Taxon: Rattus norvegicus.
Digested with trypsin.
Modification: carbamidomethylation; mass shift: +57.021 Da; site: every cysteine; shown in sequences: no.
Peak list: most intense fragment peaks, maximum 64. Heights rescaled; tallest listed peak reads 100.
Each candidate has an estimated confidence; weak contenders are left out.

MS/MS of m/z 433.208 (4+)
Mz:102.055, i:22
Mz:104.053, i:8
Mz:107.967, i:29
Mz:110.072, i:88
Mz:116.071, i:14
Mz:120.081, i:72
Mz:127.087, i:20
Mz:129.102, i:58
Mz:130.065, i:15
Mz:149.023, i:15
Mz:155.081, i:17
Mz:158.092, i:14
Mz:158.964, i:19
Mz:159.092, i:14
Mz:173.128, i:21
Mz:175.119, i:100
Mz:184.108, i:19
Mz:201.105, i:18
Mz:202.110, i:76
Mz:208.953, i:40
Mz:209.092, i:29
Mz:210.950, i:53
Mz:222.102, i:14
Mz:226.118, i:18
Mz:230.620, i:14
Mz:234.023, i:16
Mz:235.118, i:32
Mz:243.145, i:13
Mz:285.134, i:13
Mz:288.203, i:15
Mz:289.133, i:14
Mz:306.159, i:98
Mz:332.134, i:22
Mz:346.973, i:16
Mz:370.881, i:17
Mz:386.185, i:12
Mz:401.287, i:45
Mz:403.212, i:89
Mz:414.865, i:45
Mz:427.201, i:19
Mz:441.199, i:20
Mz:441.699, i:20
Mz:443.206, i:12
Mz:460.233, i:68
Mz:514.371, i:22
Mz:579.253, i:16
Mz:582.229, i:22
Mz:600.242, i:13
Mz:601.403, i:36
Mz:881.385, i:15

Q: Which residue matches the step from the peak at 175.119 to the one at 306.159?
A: Spacing 131.040 -> methionine (M), residue mass 131.040.

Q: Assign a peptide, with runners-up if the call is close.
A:
1) NKEEGWHFELGPMR: secure, 98%

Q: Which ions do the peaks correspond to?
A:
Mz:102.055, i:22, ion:Imm-E
Mz:104.053, i:8, ion:Imm-M
Mz:107.967, i:29, ion:?
Mz:110.072, i:88, ion:Imm-H
Mz:116.071, i:14, ion:?
Mz:120.081, i:72, ion:Imm-F
Mz:127.087, i:20, ion:internal GP-CO
Mz:129.102, i:58, ion:?
Mz:130.065, i:15, ion:?
Mz:149.023, i:15, ion:?
Mz:155.081, i:17, ion:internal GP
Mz:158.092, i:14, ion:y1-NH3
Mz:158.964, i:19, ion:?
Mz:159.092, i:14, ion:Imm-W
Mz:173.128, i:21, ion:?
Mz:175.119, i:100, ion:y1
Mz:184.108, i:19, ion:?
Mz:201.105, i:18, ion:?
Mz:202.110, i:76, ion:y3 2+
Mz:208.953, i:40, ion:?
Mz:209.092, i:29, ion:?
Mz:210.950, i:53, ion:?
Mz:222.102, i:14, ion:?
Mz:226.118, i:18, ion:b2-NH3
Mz:230.620, i:14, ion:y4 2+
Mz:234.023, i:16, ion:?
Mz:235.118, i:32, ion:?
Mz:243.145, i:13, ion:b2
Mz:285.134, i:13, ion:internal HF
Mz:288.203, i:15, ion:?
Mz:289.133, i:14, ion:y2-NH3
Mz:306.159, i:98, ion:y2
Mz:332.134, i:22, ion:?
Mz:346.973, i:16, ion:?
Mz:370.881, i:17, ion:?
Mz:386.185, i:12, ion:y3-NH3
Mz:401.287, i:45, ion:?
Mz:403.212, i:89, ion:y3
Mz:414.865, i:45, ion:?
Mz:427.201, i:19, ion:?
Mz:441.199, i:20, ion:b7 2+
Mz:441.699, i:20, ion:b7 2+ 13C
Mz:443.206, i:12, ion:b11 3+
Mz:460.233, i:68, ion:y4
Mz:514.371, i:22, ion:?
Mz:579.253, i:16, ion:b9 2+
Mz:582.229, i:22, ion:?
Mz:600.242, i:13, ion:?
Mz:601.403, i:36, ion:?
Mz:881.385, i:15, ion:b7

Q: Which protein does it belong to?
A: Amine oxidase (Lao1, A6JZK6), residues 101 to 114.

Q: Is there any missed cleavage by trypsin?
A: Yes; the enzyme missed 1, after K2.

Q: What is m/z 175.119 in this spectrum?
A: That peak, m/z 175.119, is y1: the last residue (R), charge 1+.

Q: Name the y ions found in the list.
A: y1, y2, y3 and y4.